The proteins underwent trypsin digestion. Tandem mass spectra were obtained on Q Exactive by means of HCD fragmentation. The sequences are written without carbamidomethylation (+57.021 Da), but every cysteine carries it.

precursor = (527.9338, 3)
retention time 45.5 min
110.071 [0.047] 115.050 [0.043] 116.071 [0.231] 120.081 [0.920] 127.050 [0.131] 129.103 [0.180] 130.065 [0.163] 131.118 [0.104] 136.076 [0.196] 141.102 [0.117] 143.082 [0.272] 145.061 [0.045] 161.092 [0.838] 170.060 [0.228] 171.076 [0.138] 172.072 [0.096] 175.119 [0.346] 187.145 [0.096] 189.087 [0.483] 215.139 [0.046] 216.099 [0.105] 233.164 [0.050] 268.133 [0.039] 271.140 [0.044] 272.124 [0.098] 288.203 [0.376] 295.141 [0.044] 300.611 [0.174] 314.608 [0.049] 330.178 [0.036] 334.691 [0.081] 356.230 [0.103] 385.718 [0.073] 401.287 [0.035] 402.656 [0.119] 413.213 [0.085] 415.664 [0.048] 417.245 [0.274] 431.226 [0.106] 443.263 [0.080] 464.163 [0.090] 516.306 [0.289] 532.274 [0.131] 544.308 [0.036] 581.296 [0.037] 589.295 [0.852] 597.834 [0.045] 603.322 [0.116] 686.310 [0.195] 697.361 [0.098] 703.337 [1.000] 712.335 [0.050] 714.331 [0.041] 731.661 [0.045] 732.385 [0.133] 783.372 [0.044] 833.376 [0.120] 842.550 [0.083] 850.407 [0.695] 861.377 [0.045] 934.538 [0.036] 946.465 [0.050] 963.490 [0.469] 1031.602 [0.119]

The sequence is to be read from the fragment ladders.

A precursor at m/z 527.9338 with charge 3+ means a neutral mass of 1580.780 Da.

y ions, from the C-terminus, starting at water plus a proton (19.018):
y1 175.119: +156.101 = R
y2 288.203: +113.084 = L/I
y3 417.245: +129.042 = E
y4 532.274: +115.029 = D
y5 589.295: +57.021 = G
y6 703.337: +114.042 = N
y7 850.407: +147.070 = F
y8 963.490: +113.083 = L/I
The last y ion falls 618.30 short of MH+, which corresponds to residues not identified by this step

b series, reading in from the N-terminus, initial value a proton (1.007):
b2 189.087: +188.080 = a gap that may be G + M, or S + T (this step gives no order)
b? 732.385: +543.298 = residues not identified by this step

b 189.087 plus y 963.490 differs from the neutral mass plus two protons by 430.22 = residues not identified by this step

That gives [gap 188.080][gap 430.22]LFNGDELR; these steps do not settle the rest. Leu and Ile weigh the same, so both are written L.

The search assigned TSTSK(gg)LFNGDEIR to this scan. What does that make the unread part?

188.080 Da is TS, whose residues add up to 188.080.
430.22 Da is TSK(gg), whose residues add up to 430.218.
The whole peptide comes to 1580.779 Da, against 1580.780 measured.

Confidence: firm, 99%
Ions assigned: y(1) 175.119 | y(2) 288.203 | y(3) 417.245 | y(4) 532.274 | y(5) 589.295 | y(6) 703.337 | y(7) 850.407 | y(8) 963.490 | y(9)(2+) 603.322 | y(11)(2+) 697.361 | b(2) 189.087 | b(6) 732.385 | y(6)-17 686.310 | y(7)-17 833.376 | y(8)-17 946.465 | b(2)-18 171.076 | b(3)-18 272.124 | b(7)-18(2+) 431.226 | a(2) 161.092 | int NG 172.072 | int SK(gg) 330.178 | int K(gg)L 356.230 | int SK(gg)L 443.263 | int TSK(gg)L 544.308 | F immonium 120.081